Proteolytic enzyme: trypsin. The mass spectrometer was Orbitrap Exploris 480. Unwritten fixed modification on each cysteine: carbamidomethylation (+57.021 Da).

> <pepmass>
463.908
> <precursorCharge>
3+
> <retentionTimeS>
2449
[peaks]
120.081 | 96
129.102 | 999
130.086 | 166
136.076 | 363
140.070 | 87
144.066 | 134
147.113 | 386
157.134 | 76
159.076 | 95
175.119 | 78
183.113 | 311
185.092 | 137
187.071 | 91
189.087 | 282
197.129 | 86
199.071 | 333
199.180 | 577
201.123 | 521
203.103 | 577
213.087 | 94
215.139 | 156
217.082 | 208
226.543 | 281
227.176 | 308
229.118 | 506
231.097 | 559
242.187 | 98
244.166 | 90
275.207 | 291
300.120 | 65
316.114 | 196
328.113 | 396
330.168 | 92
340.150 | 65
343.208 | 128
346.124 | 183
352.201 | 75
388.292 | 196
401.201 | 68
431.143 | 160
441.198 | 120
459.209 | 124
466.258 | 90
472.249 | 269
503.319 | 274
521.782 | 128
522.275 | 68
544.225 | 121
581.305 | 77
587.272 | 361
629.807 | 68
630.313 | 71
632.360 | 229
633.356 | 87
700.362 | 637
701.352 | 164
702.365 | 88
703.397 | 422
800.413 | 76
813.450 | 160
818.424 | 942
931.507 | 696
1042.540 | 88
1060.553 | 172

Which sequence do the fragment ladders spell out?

Taking the precursor at m/z 463.908 with its charge of 3+, we get a neutral mass of 1388.702 Da.

y series read C-terminus first; origin at water plus a proton (19.018):
y1 147.113: +128.095 = K
y2 275.207: +128.094 = K
y3 388.292: +113.085 = L/I
y4 503.319: +115.027 = D
y5 632.360: +129.041 = E
y6 703.397: +71.037 = A
y7 818.424: +115.027 = D
y8 931.507: +113.083 = L/I
y9 1060.553: +129.046 = E
MH+ - last y ion: 329.16 = residues left unassigned

Starting from a proton (1.007), the b series reads from the N-terminus:
b2 229.118: +228.111 = a gap that may be D + L/I, or E + V, or M + P (this step gives no order)
b3 330.168: +101.050 = T
b4 459.209: +129.041 = E

That gives [228.111]TELDAEDLKK; these steps do not settle the rest. L is written for L/I.

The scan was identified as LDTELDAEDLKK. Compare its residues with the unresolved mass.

228.111: LD, 228.111 by calculation
Its calculated mass is 1388.703 Da, and the precursor gives 1388.702.

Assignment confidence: 99%
Explained peaks:
| m/z | ion |
|---|---|
| 147.113 | y1 |
| 275.207 | y2 |
| 388.292 | y3 |
| 503.319 | y4 |
| 632.360 | y5 |
| 703.397 | y6 |
| 352.201 | y6++ |
| 818.424 | y7 |
| 931.507 | y8 |
| 466.258 | y8++ |
| 1060.553 | y9 |
| 581.305 | y10++ |
| 229.118 | b2 |
| 330.168 | b3 |
| 459.209 | b4 |
| 129.102 | y1-H2O |
| 130.086 | y1-NH3 |
| 800.413 | y7-H2O |
| 401.201 | y7-NH3++ |
| 1042.540 | y9-H2O |
| 629.807 | y11-H2O++ |
| 441.198 | b4-H2O |
| 201.123 | a2 |
| 316.114 | DAE internal |
| 328.113 | DTE-H2O internal |
| 346.124 | DTE internal |
| 431.143 | DAED internal |
| 630.313 | y11-H2O++ 13C |